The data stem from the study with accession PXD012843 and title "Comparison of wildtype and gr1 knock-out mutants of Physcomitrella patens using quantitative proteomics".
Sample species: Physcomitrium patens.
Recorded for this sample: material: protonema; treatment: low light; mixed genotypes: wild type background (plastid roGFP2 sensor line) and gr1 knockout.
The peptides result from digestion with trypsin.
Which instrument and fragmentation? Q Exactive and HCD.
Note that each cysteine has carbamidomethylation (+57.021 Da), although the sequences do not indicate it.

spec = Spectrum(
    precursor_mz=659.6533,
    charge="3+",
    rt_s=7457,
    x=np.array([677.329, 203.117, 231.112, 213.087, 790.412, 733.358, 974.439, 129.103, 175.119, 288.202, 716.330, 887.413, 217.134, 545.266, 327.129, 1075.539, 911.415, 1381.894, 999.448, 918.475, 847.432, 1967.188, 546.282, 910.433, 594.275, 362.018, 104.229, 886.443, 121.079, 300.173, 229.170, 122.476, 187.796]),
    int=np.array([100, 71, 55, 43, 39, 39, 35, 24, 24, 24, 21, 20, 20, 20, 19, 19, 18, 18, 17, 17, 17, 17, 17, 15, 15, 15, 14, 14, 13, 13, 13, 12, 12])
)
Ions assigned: y1+ +R at 175.119, y2+ +L at 288.202, y4+ +EE at 546.282, y5+ +M at 677.329, y6+ +I at 790.412, y7+ +Q at 918.475, b6+ at 733.358, b10++ at 594.275, b12++ +IM at 716.330, internal NPD at 327.129
Call: KTM[Oxidation]EINPDNQIMEELR (confidence 90%)
Modified residues: oxidation on M3
Calculated mass: 1975.9343 Da
Mass error: +1.9 ppm
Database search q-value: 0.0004
Precursor neutral mass: 1975.938 Da
Residues whose order the peaks leave open: K1-N6, P7-N9